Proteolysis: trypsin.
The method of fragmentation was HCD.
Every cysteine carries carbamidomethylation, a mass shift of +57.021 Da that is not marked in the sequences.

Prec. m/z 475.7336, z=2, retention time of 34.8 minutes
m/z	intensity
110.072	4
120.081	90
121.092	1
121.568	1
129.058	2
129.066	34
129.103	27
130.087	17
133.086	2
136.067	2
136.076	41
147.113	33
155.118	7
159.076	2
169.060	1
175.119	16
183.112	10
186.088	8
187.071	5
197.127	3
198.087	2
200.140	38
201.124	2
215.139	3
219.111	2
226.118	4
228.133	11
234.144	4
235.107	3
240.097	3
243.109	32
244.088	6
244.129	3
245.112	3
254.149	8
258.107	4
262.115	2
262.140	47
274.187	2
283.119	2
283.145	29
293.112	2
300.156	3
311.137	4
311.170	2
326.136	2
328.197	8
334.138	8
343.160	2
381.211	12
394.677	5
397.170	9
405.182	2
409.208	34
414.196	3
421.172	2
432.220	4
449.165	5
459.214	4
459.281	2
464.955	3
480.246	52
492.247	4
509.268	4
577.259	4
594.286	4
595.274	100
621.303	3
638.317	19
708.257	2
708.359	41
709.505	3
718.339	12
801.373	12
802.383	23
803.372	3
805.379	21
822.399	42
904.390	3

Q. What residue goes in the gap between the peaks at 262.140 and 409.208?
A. Spacing 147.068 -> phenylalanine (F), residue mass 147.068.

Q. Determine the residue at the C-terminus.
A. K, lysine.

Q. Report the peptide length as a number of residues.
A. 9 amino acid residues.

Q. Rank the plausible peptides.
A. GANIN[+0.9840]AFDK - 99%

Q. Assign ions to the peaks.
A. imm(F) (120.08); b2 (129.07); y1-H2O (129.10); y1-NH3 (130.09); y1 (147.11); int. N[+0.9840]A-CO (159.08); int. AN (186.09); int. N[+0.9840]A (187.07); int. NI-CO (200.14); int. AF (219.11); int. NI (228.13); b3 (243.11); y2-H2O (244.13); y2-NH3 (245.11); y2 (262.14); int. IN[+0.9840]A (300.16); int. N[+0.9840]AF (334.14); int. NIN[+0.9840] (343.16); y3 (409.21); int. ANIN[+0.9840] (414.20); int. N[+0.9840]AFD (449.17); y4 (480.25); y5-H2O (577.26); y5 (595.27); y6 (708.36); y7-NH3 (805.38); y7 (822.40)

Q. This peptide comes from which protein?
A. Serine/threonine-protein phosphatase 6 regulatory ankyrin repeat subunit A (ANKRD28, O15084), residues 163 to 171; number of other genes with the same peptide: 1.